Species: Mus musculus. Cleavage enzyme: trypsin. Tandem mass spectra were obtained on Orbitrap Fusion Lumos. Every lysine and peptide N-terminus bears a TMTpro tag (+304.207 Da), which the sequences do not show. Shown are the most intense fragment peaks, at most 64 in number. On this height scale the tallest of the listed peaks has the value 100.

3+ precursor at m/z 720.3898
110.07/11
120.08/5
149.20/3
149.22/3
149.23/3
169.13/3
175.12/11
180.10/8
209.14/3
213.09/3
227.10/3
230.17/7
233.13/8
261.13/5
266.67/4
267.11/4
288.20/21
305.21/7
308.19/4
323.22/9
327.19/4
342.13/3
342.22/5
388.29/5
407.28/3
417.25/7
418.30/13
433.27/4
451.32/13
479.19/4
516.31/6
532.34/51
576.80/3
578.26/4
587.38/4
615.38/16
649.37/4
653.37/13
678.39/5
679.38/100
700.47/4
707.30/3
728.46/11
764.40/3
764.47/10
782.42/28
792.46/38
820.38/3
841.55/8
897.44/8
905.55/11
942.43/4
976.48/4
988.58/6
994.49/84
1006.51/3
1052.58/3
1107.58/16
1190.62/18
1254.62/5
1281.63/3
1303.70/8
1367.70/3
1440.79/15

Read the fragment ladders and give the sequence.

The precursor m/z of 720.3898 at charge 3+ translates to a neutral mass of 2158.148 Da.

From a start of water plus a proton (19.018), the y ions read from the C-terminal end:
y1 175.12: +156.10 = R
y2 288.20: +113.08 = L/I
y3 417.25: +129.05 = E
y4 516.31: +99.06 = V
y5 653.37: +137.06 = H
y6 782.42: +129.05 = E
y7 897.44: +115.02 = D
y8 994.49: +97.05 = P
y9 1107.58: +113.09 = L/I
y10 1254.62: +147.04 = M(+15.99)
y11 1367.70: +113.08 = L/I
The gap from the last y ion to the whole peptide (MH+) is 791.45, which corresponds to a gap of unknown composition

Series: b; read from: N-terminus; start: a proton (1.007):
b1 418.30: +417.29 = L/I with the terminal +304.21
b2 532.34: +114.04 = N
b3 679.38: +147.04 = M(+15.99)
b4 792.46: +113.08 = L/I
b5 905.55: +113.09 = L/I
b6 1052.58: +147.03 = M(+15.99)

Peptide matched to the spectrum: LNM[Oxidation]IIM[Oxidation]LPDEHVELR, computed mass 2158.145 Da. Note that the steps do not separate L from I.

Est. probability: 0.99
Identified fragments:
m/z 679.38: b3
m/z 994.49: y8
m/z 532.34: b2
m/z 792.46: b4
m/z 782.42: y6
m/z 288.20: y2
m/z 1190.62: y10-CH4SO
m/z 615.38: b3-CH4SO
m/z 1107.58: y9
m/z 653.37: y5
m/z 418.30: b1
m/z 905.55: b5
m/z 110.07: H immonium
m/z 728.46: b4-CH4SO
m/z 175.12: y1
m/z 764.47: a4
m/z 1303.70: y11-CH4SO
m/z 897.44: y7
m/z 841.55: b5-CH4SO
m/z 233.13: int. M[Oxidation]I-CO
m/z 305.21: whole tag
m/z 417.25: y3
m/z 516.31: y4
m/z 988.58: b6-CH4SO
m/z 1254.62: y10
m/z 261.13: int. M[Oxidation]I
m/z 578.26: int. PDEHV
m/z 976.48: y8-H2O
m/z 327.19: y5(2+)
m/z 267.11: int. EH
m/z 479.19: int. PDEH
m/z 707.30: int. PDEHVE
m/z 1052.58: b6
m/z 1367.70: y11
m/z 342.13: int. PDE
m/z 213.09: int. PD
m/z 764.40: y6-H2O